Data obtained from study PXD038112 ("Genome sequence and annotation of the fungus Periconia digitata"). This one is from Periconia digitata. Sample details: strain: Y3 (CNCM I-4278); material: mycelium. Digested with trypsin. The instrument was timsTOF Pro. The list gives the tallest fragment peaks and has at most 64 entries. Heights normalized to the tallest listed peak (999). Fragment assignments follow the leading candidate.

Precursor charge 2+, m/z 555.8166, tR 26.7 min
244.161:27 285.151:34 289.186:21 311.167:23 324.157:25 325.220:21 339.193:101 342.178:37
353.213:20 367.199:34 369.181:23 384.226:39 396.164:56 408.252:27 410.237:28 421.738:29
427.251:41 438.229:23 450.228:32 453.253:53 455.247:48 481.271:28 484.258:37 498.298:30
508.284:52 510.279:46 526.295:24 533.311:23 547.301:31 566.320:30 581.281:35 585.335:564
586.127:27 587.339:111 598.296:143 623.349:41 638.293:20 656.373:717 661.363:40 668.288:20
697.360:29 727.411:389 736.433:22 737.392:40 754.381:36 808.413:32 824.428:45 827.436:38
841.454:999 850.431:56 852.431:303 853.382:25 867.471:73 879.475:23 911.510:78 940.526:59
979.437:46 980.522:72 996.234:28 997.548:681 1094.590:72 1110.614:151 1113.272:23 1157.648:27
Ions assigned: 244.161: y2, 342.178: internal-GVNA, 367.199: b4-NH3, 384.226: b4, 438.229: b5-NH3, 498.298: a6, 508.284: b6-H2O, 526.295: b6, 547.301: precursor-NH3 2+, 585.335: y5, 623.349: b7, 656.373: y6, 727.411: y7, 736.433: b8, 824.428: y8-NH3, 841.454: y8, 850.431: b9-NH3, 867.471: b9, 940.526: y9, 980.522: y10-NH3, 997.548: y10
Proposed peptide: IGVNAAPLMPK (very strong, 99%)
Modified residues: none
Molecular formula: C50H87N13O13S
Matched intensity: 66%
Cleavages seen: 9 of 10
Protein match: Beta-hexosaminidase (PDIGIT_LOCUS11909, A0A9W4UMM9)
Species: Periconia digitata
Measured neutral mass: 1109.619 Da
Order taken from the database: P10-K11